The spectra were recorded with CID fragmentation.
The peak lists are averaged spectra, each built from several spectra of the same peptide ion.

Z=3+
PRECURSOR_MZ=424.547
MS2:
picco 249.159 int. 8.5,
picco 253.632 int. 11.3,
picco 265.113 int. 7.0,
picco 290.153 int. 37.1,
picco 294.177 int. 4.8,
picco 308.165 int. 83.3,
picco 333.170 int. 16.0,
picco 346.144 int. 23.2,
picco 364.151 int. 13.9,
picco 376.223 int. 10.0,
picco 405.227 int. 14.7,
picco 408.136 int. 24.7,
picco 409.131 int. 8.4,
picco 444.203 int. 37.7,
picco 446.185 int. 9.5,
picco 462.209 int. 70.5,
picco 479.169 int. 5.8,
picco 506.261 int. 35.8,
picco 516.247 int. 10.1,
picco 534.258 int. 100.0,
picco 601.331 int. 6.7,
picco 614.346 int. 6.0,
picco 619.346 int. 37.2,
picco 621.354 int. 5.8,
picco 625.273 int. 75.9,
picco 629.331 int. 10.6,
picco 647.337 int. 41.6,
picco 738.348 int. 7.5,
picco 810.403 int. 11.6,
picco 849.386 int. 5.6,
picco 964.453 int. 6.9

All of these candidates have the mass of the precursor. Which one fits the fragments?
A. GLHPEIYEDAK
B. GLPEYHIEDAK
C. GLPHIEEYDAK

A, namely GLHPEIYEDAK.

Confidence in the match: secure
Peak labels:
ion	m/z
b3-H2O	290.153
b3	308.165
y3	333.170
HPE-H2O internal	346.144
HPE internal	364.151
b4	405.227
YED internal	408.136
y4-H2O	444.203
y4	462.209
YEDA internal	479.169
a5	506.261
b5-H2O	516.247
b5	534.258
a6	619.346
y5	625.273
b6-H2O	629.331
b6	647.337
y6	738.348
b7	810.403
y7-H2O	849.386
y8	964.453